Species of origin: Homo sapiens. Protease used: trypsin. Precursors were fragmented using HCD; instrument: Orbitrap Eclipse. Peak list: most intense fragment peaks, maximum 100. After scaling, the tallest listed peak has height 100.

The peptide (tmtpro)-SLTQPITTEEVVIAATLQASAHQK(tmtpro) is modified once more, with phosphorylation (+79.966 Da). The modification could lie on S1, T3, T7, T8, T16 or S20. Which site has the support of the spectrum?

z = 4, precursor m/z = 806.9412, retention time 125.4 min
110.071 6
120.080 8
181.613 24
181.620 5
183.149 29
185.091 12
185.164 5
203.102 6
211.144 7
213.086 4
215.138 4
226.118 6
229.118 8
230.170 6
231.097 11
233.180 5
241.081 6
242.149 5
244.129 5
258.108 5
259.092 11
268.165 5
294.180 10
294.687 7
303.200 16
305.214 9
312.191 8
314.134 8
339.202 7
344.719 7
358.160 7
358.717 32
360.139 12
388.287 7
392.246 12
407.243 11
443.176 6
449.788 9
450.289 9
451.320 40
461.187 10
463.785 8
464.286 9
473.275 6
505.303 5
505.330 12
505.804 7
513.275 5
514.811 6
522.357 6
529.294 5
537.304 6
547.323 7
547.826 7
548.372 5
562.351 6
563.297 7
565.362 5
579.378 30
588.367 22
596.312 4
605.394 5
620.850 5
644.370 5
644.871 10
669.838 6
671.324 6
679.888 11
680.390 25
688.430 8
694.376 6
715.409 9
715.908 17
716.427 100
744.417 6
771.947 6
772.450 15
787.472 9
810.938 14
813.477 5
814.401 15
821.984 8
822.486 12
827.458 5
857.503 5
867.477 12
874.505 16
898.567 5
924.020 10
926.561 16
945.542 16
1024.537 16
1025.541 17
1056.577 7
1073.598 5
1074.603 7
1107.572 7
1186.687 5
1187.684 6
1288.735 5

ion(s): b1 at 392.246 and b2 at 505.330 | fits: T3 | does not fit: S1. ion(s): b4 at 814.401 and b6 at 1024.537 | fits: T3 | does not fit: T7. The modification must be on T3, not on T8, to fit b4 at 814.401 and b6 at 1024.537. The peptide is (tmtpro)-SLT(ph)QPITTEEVVIAATLQASAHQK(tmtpro); the site is T3.

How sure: 99%
Labelled peaks:
- 110.071: immonium H
- 183.149: internal PI-CO
- 185.091: internal TT-H2O
- 203.102: internal TT
- 211.144: internal PI
- 213.086: internal TE-H2O
- 215.138: internal IT
- 226.118: internal QP
- 229.118: internal EV
- 231.097: internal TE
- 241.081: internal EE-H2O
- 242.149: internal LQ
- 244.129: internal AAT
- 259.092: internal EE
- 294.180: internal PIT-H2O
- 305.214: cleaved tag
- 312.191: internal PIT
- 339.202: internal QPI
- 358.160: internal EEV
- 360.139: internal TEE
- 392.246: b1
- 451.320: y1
- 461.187: internal TTEE
- 473.275: y6++
- 505.330: b2
- 537.304: y7++
- 562.351: y2-NH3
- 579.378: y2
- 588.367: b3-H3PO4
- 644.370: y9++
- 671.324: internal PITTEE
- 679.888: y10++
- 715.409: y11++
- 771.947: y12++
- 787.472: y4
- 813.477: b5-H3PO4
- 814.401: b4
- 874.505: y5
- 926.561: b6-H3PO4
- 945.542: y6
- 1024.537: b6
- 1025.541: b6 isotope
- 1056.577: y7-NH3
- 1073.598: y7
- 1107.572: b7-H2O
- 1186.687: y8
- 1187.684: y8 isotope